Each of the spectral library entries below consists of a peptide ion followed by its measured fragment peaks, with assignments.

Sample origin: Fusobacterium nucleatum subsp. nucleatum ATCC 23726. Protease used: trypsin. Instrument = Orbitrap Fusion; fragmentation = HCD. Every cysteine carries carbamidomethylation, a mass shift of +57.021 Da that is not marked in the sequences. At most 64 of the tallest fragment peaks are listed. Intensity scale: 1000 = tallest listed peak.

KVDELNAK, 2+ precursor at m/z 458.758
> 101.071 61
> 101.107 36 (a1)
> 110.071 45
> 129.102 1000 (y1-18)
> 130.086 144 (y1-17)
> 147.113 354 (y1)
> 149.151 37
> 149.156 98
> 149.162 108
> 149.167 153
> 149.173 275
> 149.178 178
> 149.183 110
> 149.189 111
> 149.209 47
> 171.077 73
> 173.454 307
> 175.119 57
> 183.149 166
> 186.088 52
> 186.124 36
> 187.144 116
> 189.088 67
> 205.630 36
> 207.888 40
> 209.092 47
> 210.161 35 (b2-18)
> 214.131 48
> 215.103 78
> 217.082 111
> 218.150 107 (y2)
> 226.155 63
> 226.885 40
> 228.134 47
> 244.166 375
> 245.077 139
> 275.208 44
> 286.105 48
> 299.219 116
> 313.259 37
> 327.216 95
> 332.194 198 (y3)
> 340.613 39
> 344.145 68
> 355.125 44
> 398.892 61
> 403.267 99
> 410.251 75
> 440.288 52
> 445.278 117 (y4)
> 450.249 51 (prec-17(2+))
> 471.304 54
> 472.206 40
> 502.334 66
> 525.275 42
> 543.245 56
> 543.291 190
> 560.244 107
> 631.318 119
> 689.348 261 (y6)
> 702.451 144
> 772.388 56
> 788.418 87 (y7)
> 926.513 50
How sure: 0.99

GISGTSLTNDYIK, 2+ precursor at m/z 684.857
> 120.081 227
> 129.102 1000 (y1-18)
> 130.086 145 (y1-17)
> 136.076 118 (imm(Y))
> 141.102 56
> 143.118 681 (a2)
> 147.113 239 (y1)
> 171.113 229 (b2)
> 173.452 193
> 186.124 75
> 187.108 70
> 197.165 179
> 199.144 55
> 200.103 55
> 201.087 144
> 204.134 366
> 215.139 110
> 216.098 62
> 224.176 56
> 225.124 107
> 228.098 56 (int. SGT-18)
> 228.134 82
> 230.114 123
> 232.141 115
> 243.134 57
> 244.093 80
> 246.109 63 (int. SGT)
> 260.197 62 (y2)
> 300.156 98
> 314.172 202
> 315.131 70
> 319.162 222
> 331.125 77 (int. TND)
> 400.166 77
> 413.241 59
> 418.176 62
> 423.261 96 (y3)
> 430.194 73
> 444.214 55
> 448.204 106
> 494.190 67 (int. TNDY)
> 515.258 159
> 531.258 55
> 538.286 56 (y4)
> 547.284 58 (y10-18(2+))
> 595.273 313
> 630.284 66
> 652.332 99 (y5)
> 708.358 121
> 745.314 81
> 753.379 258 (y6)
> 772.440 70
> 858.398 85
> 866.463 153 (y7)
> 889.490 64
> 937.467 91
> 953.494 223 (y8)
> 957.465 91
> 958.484 245
> 1111.566 68 (y10)
> 1125.524 244
> 1180.588 68 (y11-18)
> 1198.595 169 (y11)
> 1238.609 75
How sure: 0.99